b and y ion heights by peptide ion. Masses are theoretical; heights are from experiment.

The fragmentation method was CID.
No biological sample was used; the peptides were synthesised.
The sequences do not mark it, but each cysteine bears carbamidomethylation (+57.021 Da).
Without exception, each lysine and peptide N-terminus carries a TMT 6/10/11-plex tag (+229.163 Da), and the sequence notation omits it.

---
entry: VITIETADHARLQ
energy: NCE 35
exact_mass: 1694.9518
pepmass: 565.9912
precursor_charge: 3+
mz_values: [208.634, 244.153, 260.160, 312.682, 329.239, 370.196, 405.714, 416.262, 442.323, 456.238, 487.299, 520.760, 543.370, 577.302, 605.337, 624.358, 627.826, 640.856, 656.454, 684.367, 718.907, 739.385, 775.449, 785.497, 810.422, 886.545, 911.469, 957.582, 1040.512, 1072.609]
intensity_values: [1, 3, 8, 71, 12, 25, 18, 27, 25, 93, 100, 14, 82, 3, 56, 77, 4, 25, 69, 15, 30, 67, 49, 93, 33, 11, 26, 7, 7, 34]
label: ["y3 2+", "y4 2+", "y2", "y5 2+", "b1", "y6 2+", "y7 2+", "y3", "b2", "y8 2+", "y4", "y9 2+", "b3", "y10 2+", "b9 2+", "y5", "y11 2+", "b10 2+", "b4", "y12 2+", "b11 2+", "y6", "b12 2+", "b5", "y7", "b6", "y8", "b7", "y9", "b8"]

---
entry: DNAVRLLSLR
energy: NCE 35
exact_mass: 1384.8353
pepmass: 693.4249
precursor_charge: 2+
mz_values: [345.197, 375.235, 459.240, 488.319, 521.330, 530.277, 549.827, 601.403, 606.369, 629.346, 785.447, 1011.615, 1041.653, 1211.731]
intensity_values: [7, 1, 1, 2, 100, 2, 2, 4, 6, 4, 2, 1, 6, 9]
label: ["b1", "y3", "b2", "y4", "y9 2+", "b3", "b8 2+", "y5", "b9 2+", "b4", "b5", "b7", "y9", "b9"]

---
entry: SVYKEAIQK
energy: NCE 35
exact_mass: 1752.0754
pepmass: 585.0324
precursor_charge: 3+
mz_values: [317.202, 344.731, 376.276, 409.253, 416.271, 468.800, 504.334, 533.321, 568.839, 579.334, 617.418, 625.381, 669.413, 688.456, 689.411, 718.948, 817.498]
intensity_values: [7, 2, 34, 3, 11, 13, 23, 71, 100, 26, 16, 31, 28, 25, 23, 15, 10]
label: ["b1", "y4 2+", "y1", "y5 2+", "b2", "b4 2+", "y2", "b5 2+", "b6 2+", "b3", "y3", "b7 2+", "y7 2+", "y4", "b8 2+", "y8 2+", "y5"]

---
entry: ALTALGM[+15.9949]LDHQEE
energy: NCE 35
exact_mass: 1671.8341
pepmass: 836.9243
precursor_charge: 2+
mz_values: [301.207, 414.291, 515.339, 542.221, 586.376, 634.847, 657.247, 698.876, 699.460, 756.482, 763.398, 770.332, 903.517, 974.388, 1016.601, 1087.472, 1131.628, 1158.510, 1259.557, 1268.687]
intensity_values: [7, 7, 7, 21, 14, 36, 7, 50, 82, 14, 100, 11, 11, 11, 11, 4, 32, 4, 4, 11]
label: ["b1", "b2", "b3", "y4", "b4", "b10 2+", "y5", "b11 2+", "b5", "b6", "b12 2+", "y6", "b7", "y8", "b8", "y9", "b9", "y10", "y11", "b10"]